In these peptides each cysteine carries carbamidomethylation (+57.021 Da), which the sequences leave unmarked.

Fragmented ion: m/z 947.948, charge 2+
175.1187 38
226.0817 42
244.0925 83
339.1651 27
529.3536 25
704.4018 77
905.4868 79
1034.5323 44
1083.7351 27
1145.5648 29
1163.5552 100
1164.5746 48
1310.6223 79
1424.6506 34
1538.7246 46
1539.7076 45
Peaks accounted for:
175.1187  y1
529.3536  y4
905.4868  y7
1034.5323  y8
1163.5552  y9
1310.6223  y10
1538.7246  y12
244.0925  b2
1145.5648  y9-18
226.0817  b2-18
339.1651  b3-18
Interpretation: ENINNFEENDFQILR - confident, 99%
Molecular formula: C82H123N23O29; Cleavages seen: 8 of 14; Observed mass: 1893.881 Da; Residues whose order the peaks leave open: E1-N2, N9-F11, Q12-L14

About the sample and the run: Peptides were generated by digestion with trypsin. Acquisition instrument: Q Exactive.